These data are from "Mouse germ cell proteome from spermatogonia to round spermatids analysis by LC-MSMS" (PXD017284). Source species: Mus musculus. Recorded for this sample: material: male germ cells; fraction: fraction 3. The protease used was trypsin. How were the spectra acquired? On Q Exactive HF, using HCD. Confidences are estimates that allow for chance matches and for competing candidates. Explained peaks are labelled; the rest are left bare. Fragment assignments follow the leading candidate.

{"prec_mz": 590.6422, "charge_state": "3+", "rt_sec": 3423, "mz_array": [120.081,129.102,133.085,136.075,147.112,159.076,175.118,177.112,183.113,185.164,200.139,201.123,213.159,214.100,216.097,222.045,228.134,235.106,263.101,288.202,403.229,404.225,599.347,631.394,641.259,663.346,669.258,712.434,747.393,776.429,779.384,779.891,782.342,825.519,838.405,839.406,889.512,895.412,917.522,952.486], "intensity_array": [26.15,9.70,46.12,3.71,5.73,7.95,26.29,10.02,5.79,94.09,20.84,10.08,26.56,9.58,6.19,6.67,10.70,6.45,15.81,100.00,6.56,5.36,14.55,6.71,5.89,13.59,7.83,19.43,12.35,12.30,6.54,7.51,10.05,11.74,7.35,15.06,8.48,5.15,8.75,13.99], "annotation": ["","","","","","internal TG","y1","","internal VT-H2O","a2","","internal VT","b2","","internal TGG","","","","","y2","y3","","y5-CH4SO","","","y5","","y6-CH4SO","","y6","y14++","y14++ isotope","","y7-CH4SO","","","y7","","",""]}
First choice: IVTGGSDNHLILM(ox)DLR, probability 0.90
PTMs: oxidation on M13 | Theoretical neutral mass: 1768.9142 Da | Backbone bonds with an ion: 7 of 15 | Protein match: Serine hydroxymethyltransferase, cytosolic (Shmt1, P50431) | Location: 343-358 | Taxon: Mus musculus | Precursor neutral mass: 1768.905 Da | Order not shown by the fragments: I1-V2, T3-H9, L12-M13